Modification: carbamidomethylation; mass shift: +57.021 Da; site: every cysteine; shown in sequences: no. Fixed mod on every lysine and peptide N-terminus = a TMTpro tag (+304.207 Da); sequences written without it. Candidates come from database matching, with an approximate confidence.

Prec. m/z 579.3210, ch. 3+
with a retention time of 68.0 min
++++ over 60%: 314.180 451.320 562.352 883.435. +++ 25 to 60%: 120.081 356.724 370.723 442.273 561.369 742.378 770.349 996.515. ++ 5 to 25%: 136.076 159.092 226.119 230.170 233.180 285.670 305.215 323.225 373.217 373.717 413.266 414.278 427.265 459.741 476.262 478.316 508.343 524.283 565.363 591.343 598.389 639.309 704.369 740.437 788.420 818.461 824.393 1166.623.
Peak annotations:
y4 524.283
y5 +D 639.309
y6 +M 770.349
y7 +L 883.435
y8 +L 996.515
y10 +GL 1166.623
b1 +H 442.273
b2^2 +Q 285.670
b3^2 +G 314.180
b4 +L 740.437
b4^2 370.723
b5^2 +L 427.265
a1 414.278
immonium F 120.081
tag ion 305.215
Call: HQGLLLMDTTFR, probability 99%
Molecular formula: C71[13C]7H127N19[15N]2O21S
Matched intensity: 44%
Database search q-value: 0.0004
Measured neutral mass: 1734.941 Da
Specificity: one end was not made by the enzyme
Residues whose order the peaks leave open: T9-R12

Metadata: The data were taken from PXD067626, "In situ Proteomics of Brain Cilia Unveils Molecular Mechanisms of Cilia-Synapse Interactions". Origin (species): Mus musculus. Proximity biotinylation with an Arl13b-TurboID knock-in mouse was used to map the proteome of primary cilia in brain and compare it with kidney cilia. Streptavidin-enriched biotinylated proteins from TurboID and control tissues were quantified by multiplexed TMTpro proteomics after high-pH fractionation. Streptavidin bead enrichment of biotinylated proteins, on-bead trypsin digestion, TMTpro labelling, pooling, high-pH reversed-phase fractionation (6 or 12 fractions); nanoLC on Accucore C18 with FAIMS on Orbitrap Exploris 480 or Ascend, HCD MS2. Cleavage enzyme: trypsin. Precursors were fragmented using HCD.